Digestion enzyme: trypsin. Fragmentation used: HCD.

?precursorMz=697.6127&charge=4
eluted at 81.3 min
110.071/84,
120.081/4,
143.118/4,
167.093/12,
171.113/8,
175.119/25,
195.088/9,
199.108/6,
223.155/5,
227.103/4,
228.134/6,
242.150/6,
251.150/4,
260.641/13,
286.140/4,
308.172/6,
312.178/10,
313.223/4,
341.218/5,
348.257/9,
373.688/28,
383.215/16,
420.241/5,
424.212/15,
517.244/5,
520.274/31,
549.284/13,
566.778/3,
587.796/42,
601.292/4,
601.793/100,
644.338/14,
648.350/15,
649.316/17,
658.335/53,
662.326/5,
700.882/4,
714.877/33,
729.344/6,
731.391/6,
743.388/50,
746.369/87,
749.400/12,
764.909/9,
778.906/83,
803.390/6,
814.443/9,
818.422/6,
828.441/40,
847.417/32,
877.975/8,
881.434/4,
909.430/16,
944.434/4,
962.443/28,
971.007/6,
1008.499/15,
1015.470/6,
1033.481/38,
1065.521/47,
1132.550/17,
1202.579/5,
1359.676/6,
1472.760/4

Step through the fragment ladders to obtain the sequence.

Converting the precursor at m/z 697.6127 (4+) to neutral mass gives 2786.422 Da.

y ladder (C-terminus first), start = water + proton (19.018):
y1 175.119: +156.101 = R
y2 312.178: +137.059 = H
y3 383.215: +71.037 = A
y4 520.274: +137.059 = H
y5 649.316: +129.042 = E
y6 746.369: +97.053 = P
y7 847.417: +101.048 = T
y8 962.443: +115.026 = D
y9 1033.481: +71.038 = A
y10 1132.550: +99.069 = V
y 1359.676: +227.126 = a mass that would fit A + R, or L/I + N, or Q + V
y 1472.760: +113.084 = L/I
Interval from the last y ion to the full peptide (MH+): 1314.67 = residues not identified by this step

Beginning at a proton (1.007), read the b ions from the N-terminus:
b1 420.241: +419.234 = D with the terminal +304.21
b2 549.284: +129.043 = E
b3 648.350: +99.066 = V
b4 749.400: +101.050 = T
b5 909.430: +160.030 = C(+57.02)
b6 1008.499: +99.069 = V
b7 1065.521: +57.022 = G
b8 1202.579: +137.058 = H

From b 1202.579, y 1472.760 and the neutral mass: 113.10 = L/I

These singly charged ions give only part of the sequence: (tmtpro)-DEVTC(cam)VGHLL<gap 227.126>VADTPEHAHR. Mass does not tell L from I, so L stands for either.

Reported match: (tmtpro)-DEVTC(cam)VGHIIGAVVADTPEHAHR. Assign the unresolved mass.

GAV weighs 227.127, for the gap of 227.126.
The peptide's calculated mass is 2786.409 Da.

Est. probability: 99%
Peak annotations: 601.793 (b8++) | 746.369 (y6) | 110.071 (imm(H)) | 778.906 (b12++) | 658.335 (b9++) | 743.388 (b11++) | 1065.521 (b7) | 828.441 (b13++) | 1033.481 (y9) | 714.877 (b10++) | 847.417 (y7) | 520.274 (y4) | 962.443 (y8) | 373.688 (y6++) | 175.119 (y1) | 649.316 (y5) | 1132.550 (y10) | 383.215 (y3) | 909.430 (b5) | 1008.499 (b6) | 424.212 (y7++) | 648.350 (b3) | 549.284 (b2) | 260.641 (y4++) | 749.400 (b4) | 167.093 (internal-GH-CO) | 312.178 (y2) | 195.088 (internal-GH) | 877.975 (b14++) | 171.113 (internal-IG) | 1015.470 (y9-H2O) | 971.007 (b16++) | 731.391 (b4-H2O) | 1359.676 (y13) | 242.150 (internal-IGA) | 729.344 (y6-NH3) | 308.172 (internal-GHI) | 199.108 (internal-TP) | 228.134 (internal-GAV) | 223.155 (internal-HI-CO) | 420.241 (b1) | 341.218 (internal-IGAV) | 517.244 (y9++) | 1202.579 (b8) | 944.434 (y8-H2O) | 1472.760 (y14) | 143.118 (internal-IG-CO) | 286.140 (internal-VAD) | 227.103 (internal-PE) | 251.150 (internal-HI) | 881.434 (a5) | 566.778 (y10++)